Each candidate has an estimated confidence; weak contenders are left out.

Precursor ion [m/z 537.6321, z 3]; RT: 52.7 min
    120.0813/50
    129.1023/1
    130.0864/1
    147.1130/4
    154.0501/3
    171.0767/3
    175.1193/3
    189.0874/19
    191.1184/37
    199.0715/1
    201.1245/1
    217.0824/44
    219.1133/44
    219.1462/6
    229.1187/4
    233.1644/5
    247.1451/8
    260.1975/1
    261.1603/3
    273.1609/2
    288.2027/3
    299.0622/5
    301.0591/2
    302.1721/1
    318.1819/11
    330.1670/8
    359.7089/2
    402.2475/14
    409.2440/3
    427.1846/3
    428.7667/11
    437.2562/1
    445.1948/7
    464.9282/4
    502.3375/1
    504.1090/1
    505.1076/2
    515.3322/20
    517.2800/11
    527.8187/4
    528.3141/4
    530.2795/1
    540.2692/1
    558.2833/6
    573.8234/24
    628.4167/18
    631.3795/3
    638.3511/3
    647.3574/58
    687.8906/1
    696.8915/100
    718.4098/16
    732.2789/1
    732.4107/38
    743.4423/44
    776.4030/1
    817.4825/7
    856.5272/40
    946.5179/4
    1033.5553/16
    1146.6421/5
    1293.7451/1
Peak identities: 147.1130 [y1+], 260.1975 [y2+], 502.3375 [y4+], 631.3795 [y5+], 718.4098 [y6+], 359.7089 [y6++], 817.4825 [y7+], 409.2440 [y7++], 946.5179 [y8+], 1033.5553 [y9+], 517.2800 [y9++], 1146.6421 [y10+], 573.8234 [y10++], 647.3574 [y11++], 696.8915 [y12++], 464.9282 [y12+++], 732.4107 [y13++], 219.1133 [b2+], 318.1819 [b3+], 129.1023 [y1-H2O+], 130.0864 [y1-NH3+], 638.3511 [y11-H2O++], 687.8906 [y12-H2O++], 776.4030 [b7-H2O+], 191.1184 [a2+], 189.0874 [internal SE-CO], 199.0715 [internal SE-H2O], 201.1245 [internal LS], 217.0824 [internal SE], 229.1187 [internal EV], 233.1644 [internal FL-CO], 247.1451 [internal VF], 261.1603 [internal FL], 330.1670 [internal LSE], 445.1948 [internal EVSE], 120.0813 [imm F]
Rank 1: FAVFLSEVSENKLK (prob. 99%)
Mods: none; Molecular formula: C75H119N17O22; Explained intensity: 73%; Cleavages seen: 12 of 13; Organism: Homo sapiens

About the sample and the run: The analysed material came from Homo sapiens. Digestion: trypsin. Fragmentation | HCD.